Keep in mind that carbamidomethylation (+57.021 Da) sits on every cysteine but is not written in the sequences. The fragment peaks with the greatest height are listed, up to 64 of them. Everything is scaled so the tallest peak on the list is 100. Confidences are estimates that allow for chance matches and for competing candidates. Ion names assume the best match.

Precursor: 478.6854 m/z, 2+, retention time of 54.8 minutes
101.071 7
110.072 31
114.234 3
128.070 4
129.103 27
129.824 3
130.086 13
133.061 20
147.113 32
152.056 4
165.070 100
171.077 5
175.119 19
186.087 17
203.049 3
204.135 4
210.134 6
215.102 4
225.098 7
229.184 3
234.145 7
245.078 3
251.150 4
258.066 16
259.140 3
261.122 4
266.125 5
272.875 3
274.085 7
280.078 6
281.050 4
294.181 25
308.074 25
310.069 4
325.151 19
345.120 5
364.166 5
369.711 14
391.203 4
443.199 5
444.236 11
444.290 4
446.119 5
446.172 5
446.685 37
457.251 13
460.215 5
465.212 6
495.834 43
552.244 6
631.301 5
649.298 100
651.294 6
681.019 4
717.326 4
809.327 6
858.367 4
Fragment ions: y_1+ +K (147.11), y_2+ +G (204.14), y_3+ +C (364.17), y_4+ +T (465.21), y_5+ +S (552.24), y_6+ +P (649.30), y_6++ (325.15), y_7+ +C (809.33), b_2+ +M[+15.9949]C (308.07), y_1-H2O+ (129.10), y_1-NH3+ (130.09), a_2+ (280.08), prec-CH4SO++ (446.69), int(CPS) (345.12), int(CPST) (446.17)
Rank 1: M[+15.9949]CPSTCGK (prob. 99%)
Monoisotopic mass: 955.3562 Da; Precursor error: +0.1 ppm; Matched intensity: 40%; Taxon: Homo sapiens; Precursor neutral mass: 955.356 Da

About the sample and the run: Organism of origin: Homo sapiens. The sample: extract: multidrug inhibitor bead kinase enrichment; method: 2 m monolithic silica-C18 column, Q Exactive. Protease for the digest: trypsin. Fragment ions were generated by HCD.